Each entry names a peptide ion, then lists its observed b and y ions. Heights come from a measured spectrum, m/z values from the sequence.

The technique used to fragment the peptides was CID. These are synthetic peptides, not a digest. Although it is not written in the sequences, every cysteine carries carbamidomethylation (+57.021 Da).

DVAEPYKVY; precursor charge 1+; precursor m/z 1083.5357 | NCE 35
409.245; 5 = y3
415.182; 2 = b4
512.235; 1 = b5
572.308; 1 = y4
669.361; 34 = y5
675.298; 6 = b6
798.403; 4 = y6
803.393; 11 = b7
869.440; 6 = y7
902.462; 100 = b8
968.509; 13 = y8

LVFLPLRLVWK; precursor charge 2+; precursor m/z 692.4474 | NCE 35
213.160; 6 = b2
333.192; 15 = y2
351.227; 1 = y5(2+)
360.228; 24 = b3
420.279; 1 = b7(2+)
432.261; 2 = y3
456.295; 13 = y7(2+)
473.312; 5 = b4
512.837; 13 = y8(2+)
526.355; 2 = b9(2+)
545.345; 4 = y4
570.365; 2 = b5
586.371; 38 = y9(2+)
619.395; 7 = b10(2+)
635.905; 13 = y10(2+)
683.449; 36 = b6
701.446; 3 = y5
814.530; 3 = y6
839.550; 6 = b7
911.583; 100 = y7
952.634; 5 = b8
1024.667; 10 = y8
1051.703; 48 = b9
1171.735; 19 = y9
1237.782; 18 = b10
1270.803; 1 = y10

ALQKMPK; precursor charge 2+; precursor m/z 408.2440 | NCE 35
147.113; 41 = y1
185.128; 34 = b2
221.145; 7 = b4(2+)
244.166; 46 = y2
252.154; 7 = y4(2+)
313.187; 43 = b3
316.183; 41 = y5(2+)
335.191; 54 = b6(2+)
372.725; 70 = y6(2+)
375.206; 100 = y3
441.282; 18 = b4
503.301; 25 = y4
572.323; 37 = b5
631.360; 41 = y5
669.375; 25 = b6
744.444; 1 = y6

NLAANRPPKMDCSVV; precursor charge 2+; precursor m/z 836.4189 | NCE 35
228.134; 1 = b2
299.171; 12 = b3
304.187; 1 = y3
369.206; 2 = b7(2+)
370.208; 4 = b4
464.217; 9 = y4
468.220; 2 = y8(2+)
484.251; 6 = b5
516.746; 3 = y9(2+)
547.300; 5 = b10(2+)
579.244; 4 = y5
604.814; 13 = b11(2+)
640.353; 100 = b6
684.829; 14 = b12(2+)
687.337; 17 = y12(2+)
710.285; 15 = y6
722.855; 19 = y13(2+)
728.345; 20 = b13(2+)
737.405; 11 = b7
777.879; 25 = b14(2+)
779.397; 14 = y14(2+)
935.432; 5 = y8
962.553; 26 = b9
1032.485; 69 = y9
1093.594; 24 = b10
1188.586; 10 = y10
1208.620; 37 = b11
1302.629; 11 = y11
1368.651; 1 = b12
1373.666; 16 = y12
1444.703; 9 = y13
1455.683; 1 = b13
1554.752; 1 = b14
1557.788; 1 = y14

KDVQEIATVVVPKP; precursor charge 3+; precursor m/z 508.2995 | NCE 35
171.113; 3 = y3(2+)
172.102; 2 = b3(2+)
220.647; 3 = y4(2+)
236.132; 4 = b4(2+)
244.129; 10 = b2
244.166; 10 = y2
270.181; 4 = y5(2+)
319.715; 5 = y6(2+)
341.218; 27 = y3
343.198; 13 = b3
357.195; 5 = b6(2+)
370.239; 11 = y7(2+)
392.714; 11 = b7(2+)
405.758; 3 = y8(2+)
440.287; 26 = y4
443.237; 32 = b8(2+)
462.300; 16 = y9(2+)
471.256; 19 = b4
492.772; 58 = b9(2+)
539.355; 56 = y5
542.306; 37 = b10(2+)
590.850; 3 = y11(2+)
591.840; 23 = b11(2+)
600.299; 10 = b5
638.424; 23 = y6
640.366; 10 = b12(2+)
640.385; 10 = y12(2+)
704.414; 100 = b13(2+)
713.383; 8 = b6
739.471; 6 = y7
784.420; 7 = b7
810.508; 4 = y8
885.468; 23 = b8
923.592; 1 = y9
984.536; 2 = b9
1052.635; 1 = y10
1083.604; 1 = b10
1180.694; 1 = y11
1182.673; 3 = b11

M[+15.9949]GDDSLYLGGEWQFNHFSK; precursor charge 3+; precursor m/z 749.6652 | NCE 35
234.145; 2 = y2
259.640; 1 = y4(2+)
320.091; 6 = b3
381.213; 8 = y3
390.195; 3 = y6(2+)
435.118; 11 = b4
454.225; 2 = y7(2+)
518.272; 5 = y4
522.150; 6 = b5
547.264; 15 = y8(2+)
611.786; 1 = y9(2+)
632.315; 8 = y5
635.234; 10 = b6
640.296; 17 = y10(2+)
668.807; 71 = y11(2+)
725.349; 35 = y12(2+)
779.383; 9 = y6
798.297; 10 = b7
806.881; 100 = y13(2+)
863.423; 59 = y14(2+)
906.939; 62 = y15(2+)
907.442; 62 = y7
911.382; 6 = b8
933.891; 4 = b16(2+)
968.403; 7 = b9
1007.425; 4 = b17(2+)
1021.966; 35 = y17(2+)
1025.424; 1 = b10
1050.477; 41 = y18(2+)
1050.941; 41 = b18(2+)
1093.521; 6 = y8
1154.467; 3 = b11
1222.564; 3 = y9
1279.585; 2 = y10
1336.607; 5 = y11
1340.546; 1 = b12
1449.691; 1 = y12
1468.605; 1 = b13

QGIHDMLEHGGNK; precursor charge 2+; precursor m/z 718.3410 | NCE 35
261.156; 9 = y2
299.171; 8 = b3
318.177; 12 = y3
321.154; 2 = y6(2+)
341.652; 7 = b6(2+)
375.199; 40 = y4
398.195; 3 = b7(2+)
436.230; 7 = b4
443.216; 9 = y8(2+)
512.258; 68 = y5
531.245; 7 = b9(2+)
551.257; 13 = b5
569.259; 68 = y10(2+)
588.267; 21 = b11(2+)
625.801; 100 = y11(2+)
641.300; 30 = y6
654.312; 97 = y12(2+)
682.298; 47 = b6
754.384; 37 = y7
795.382; 19 = b7
885.425; 65 = y8
924.424; 25 = b8
1000.452; 57 = y9
1061.483; 15 = b9
1118.505; 3 = b10
1137.511; 31 = y10
1175.526; 7 = b11
1250.595; 6 = y11
1289.569; 11 = b12
1307.616; 3 = y12

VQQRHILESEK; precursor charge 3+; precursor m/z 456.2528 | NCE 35
138.581; 1 = y2(2+)
147.113; 10 = y1
182.097; 2 = y3(2+)
228.134; 7 = b2
246.619; 9 = y4(2+)
276.155; 2 = y2
303.161; 5 = y5(2+)
325.180; 16 = b5(2+)
359.703; 9 = y6(2+)
363.187; 14 = y3
381.722; 24 = b6(2+)
428.232; 32 = y7(2+)
438.264; 100 = b7(2+)
492.230; 14 = y4
502.785; 18 = b8(2+)
506.283; 10 = y8(2+)
512.294; 7 = b4
546.301; 19 = b9(2+)
570.312; 61 = y9(2+)
605.314; 43 = y5
610.823; 46 = b10(2+)
634.341; 31 = y10(2+)
649.353; 21 = b5
718.398; 11 = y6
762.437; 6 = b6
855.457; 1 = y7
875.521; 2 = b7
1004.564; 1 = b8

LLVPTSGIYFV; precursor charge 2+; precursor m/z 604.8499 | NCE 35
227.175; 44 = b2
265.155; 20 = y2
326.244; 51 = b3
423.297; 4 = b4
428.218; 21 = y3
524.344; 26 = b5
598.324; 3 = y5
611.376; 1 = b6
685.356; 15 = y6
781.482; 46 = b8
883.456; 100 = y8
944.545; 39 = b9
982.524; 1 = y9
1091.614; 10 = b10

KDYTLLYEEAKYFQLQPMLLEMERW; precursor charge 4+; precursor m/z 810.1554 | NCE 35
244.129; 1 = b2
245.624; 1 = y3(2+)
254.624; 1 = b4(2+)
311.144; 1 = y4(2+)
311.166; 1 = b5(2+)
361.198; 4 = y2
367.708; 1 = b6(2+)
375.666; 1 = y5(2+)
407.193; 1 = b3
432.208; 1 = y6(2+)
449.239; 1 = b7(2+)
452.234; 1 = b11(3+)
488.750; 1 = y7(2+)
490.241; 6 = y3
506.589; 1 = b12(3+)
508.240; 1 = b4
513.761; 1 = b8(2+)
554.270; 1 = y8(2+)
555.612; 1 = b13(3+)
598.298; 3 = b14(3+)
602.796; 17 = y9(2+)
613.801; 1 = b10(2+)
621.281; 13 = y4
621.324; 13 = b5
666.826; 1 = y10(2+)
671.343; 1 = y15(3+)
677.848; 2 = b11(2+)
695.022; 1 = y16(3+)
723.368; 1 = y11(2+)
734.408; 4 = b6
750.324; 16 = y5
754.710; 1 = b18(3+)
759.380; 9 = b12(2+)
787.397; 1 = y12(2+)
830.099; 5 = b20(3+)
832.914; 4 = b13(2+)
835.404; 1 = y19(3+)
860.931; 1 = y13(2+)
863.408; 11 = y6
896.943; 17 = b14(2+)
897.472; 33 = b7
910.794; 1 = y21(3+)
916.794; 3 = b22(3+)
942.463; 1 = y14(2+)
944.476; 1 = y22(3+)
959.808; 5 = b23(3+)
976.492; 5 = y7
998.831; 1 = y23(3+)
1006.510; 3 = y15(2+)
1011.842; 100 = b24(3+)
1017.515; 76 = b16(2+)
1026.514; 2 = b8
1037.173; 4 = y24(3+)
1042.029; 1 = y16(2+)
1066.041; 1 = b17(2+)
1106.550; 1 = y17(2+)
1107.533; 1 = y8
1131.561; 10 = b18(2+)
1155.557; 1 = b9
1171.071; 1 = y18(2+)
1188.103; 12 = b19(2+)
1204.585; 17 = y9
1226.594; 1 = b10
1244.645; 3 = b20(2+)
1252.603; 1 = y19(2+)
1309.167; 5 = b21(2+)
1332.644; 1 = y10
1354.689; 1 = b11
1365.687; 1 = y21(2+)
1374.687; 1 = b22(2+)
1439.208; 1 = b23(2+)
1445.728; 1 = y11
1517.752; 1 = b12
1664.821; 1 = b13
1792.879; 1 = b14
1905.963; 1 = b15

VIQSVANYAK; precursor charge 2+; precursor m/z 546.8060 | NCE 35
213.160; 19 = b2
218.150; 3 = y2
283.650; 1 = y5(2+)
333.184; 1 = y6(2+)
341.218; 21 = b3
381.213; 14 = y3
428.250; 6 = b4
440.730; 79 = y8(2+)
495.256; 20 = y4
497.272; 9 = y9(2+)
527.319; 21 = b5
566.293; 100 = y5
598.356; 8 = b6
665.362; 14 = y6
712.399; 2 = b7
752.394; 62 = y7
875.462; 3 = b8
880.452; 78 = y8
946.499; 4 = b9
993.536; 1 = y9

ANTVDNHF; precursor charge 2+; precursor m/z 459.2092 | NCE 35
166.086; 2 = y1
186.087; 37 = b2
287.135; 32 = b3
303.145; 2 = y2
316.145; 1 = y5(2+)
366.669; 9 = y6(2+)
376.670; 4 = b7(2+)
386.203; 20 = b4
417.188; 22 = y3
423.691; 9 = y7(2+)
501.230; 14 = b5
532.215; 100 = y4
615.273; 1 = b6
631.283; 65 = y5
732.331; 99 = y6
752.332; 4 = b7
846.374; 1 = y7

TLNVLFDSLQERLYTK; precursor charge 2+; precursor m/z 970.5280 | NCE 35
329.182; 9 = b3
411.224; 13 = y3
428.250; 12 = b4
524.308; 11 = y4
541.334; 8 = b5
569.317; 2 = y9(2+)
626.830; 2 = y10(2+)
680.409; 22 = y5
688.403; 6 = b6
700.364; 7 = y11(2+)
756.906; 18 = y12(2+)
765.420; 5 = b13(2+)
803.430; 16 = b7
806.441; 21 = y13(2+)
809.452; 15 = y6
863.462; 42 = y14(2+)
890.462; 9 = b8
897.475; 11 = b15(2+)
920.004; 15 = y15(2+)
937.510; 53 = y7
1003.546; 3 = b9
1050.594; 14 = y8
1131.604; 4 = b10
1137.626; 100 = y9
1252.653; 54 = y10
1260.647; 7 = b11
1399.722; 67 = y11
1416.748; 7 = b12
1512.806; 35 = y12
1529.832; 13 = b13
1611.874; 4 = y13
1692.896; 28 = b14
1725.917; 4 = y14
1793.943; 12 = b15